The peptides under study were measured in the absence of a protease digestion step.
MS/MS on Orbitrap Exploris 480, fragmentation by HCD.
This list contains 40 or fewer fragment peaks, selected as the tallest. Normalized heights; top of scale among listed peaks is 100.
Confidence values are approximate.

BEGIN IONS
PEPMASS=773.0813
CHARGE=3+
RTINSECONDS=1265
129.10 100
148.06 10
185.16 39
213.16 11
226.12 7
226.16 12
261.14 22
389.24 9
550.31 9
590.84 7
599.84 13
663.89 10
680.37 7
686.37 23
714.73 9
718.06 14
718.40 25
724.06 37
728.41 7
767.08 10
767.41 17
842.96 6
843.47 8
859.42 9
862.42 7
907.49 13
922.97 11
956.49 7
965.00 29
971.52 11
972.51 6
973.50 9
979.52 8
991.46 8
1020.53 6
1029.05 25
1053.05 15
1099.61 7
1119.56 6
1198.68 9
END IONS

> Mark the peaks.
148.06: y1+, 261.14: y2+, 389.24: y3+, 862.42: y7+, 991.46: y8+, 1119.56: y9+, 1053.05: y17++, 213.16: b2+, 971.52: b8+, 1099.61: b9+, 550.31: b9++, 1198.68: b10+, 599.84: b10++, 663.89: b11++, 728.41: b12++, 842.96: b14++, 907.49: b15++, 965.00: b16++, 1029.05: b17++, 590.84: b10-H2O++, 956.49: b16-NH3++, 1020.53: b17-NH3++, 185.16: a2+, 767.08: parent-H2O+++, 767.41: parent-NH3+++

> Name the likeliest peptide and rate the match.
LVSKEREEKVKETQEDKLE
Est. probability: 0.99

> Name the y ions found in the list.
y1, y2, y3, y7, y8, y9 and y17.

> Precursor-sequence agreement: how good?
Calculated m/z: 773.0797; error: +2.1 ppm.

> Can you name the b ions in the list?
b2, b8, b9, b10, b11, b12, b14, b15, b16 and b17.